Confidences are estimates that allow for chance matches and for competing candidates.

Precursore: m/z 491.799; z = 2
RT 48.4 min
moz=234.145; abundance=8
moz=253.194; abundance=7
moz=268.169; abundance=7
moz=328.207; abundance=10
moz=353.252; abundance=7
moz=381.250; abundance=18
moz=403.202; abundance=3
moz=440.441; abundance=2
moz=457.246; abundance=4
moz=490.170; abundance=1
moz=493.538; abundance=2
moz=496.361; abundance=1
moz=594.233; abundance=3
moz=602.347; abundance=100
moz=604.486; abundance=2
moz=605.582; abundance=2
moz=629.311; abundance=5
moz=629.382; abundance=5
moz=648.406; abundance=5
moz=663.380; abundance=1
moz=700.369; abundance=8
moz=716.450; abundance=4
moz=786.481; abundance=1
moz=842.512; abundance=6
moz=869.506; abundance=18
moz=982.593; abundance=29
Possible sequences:
1. (+26)-LGALPGLTSK (prob. 0.45)
2. something else (prob. 0.55)
Measured neutral mass: 981.583 Da
Ion assignments: 234.145 (y2), 268.169 (b3), 353.252 (a4), 381.250 (b4), 602.347 (y6), 648.406 (b7), 786.481 (y8), 982.593 (p)

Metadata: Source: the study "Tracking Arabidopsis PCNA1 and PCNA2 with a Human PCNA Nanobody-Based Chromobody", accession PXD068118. Sample from Arabidopsis thaliana. Recorded for this sample: material: flower buds; treatment: pull-down with RFP-Trap; extract: formaldehyde cross-linked RFP-Trap immunoprecipitate. The protease used was trypsin. Measurements were performed with timsTOF Pro 2 as the instrument.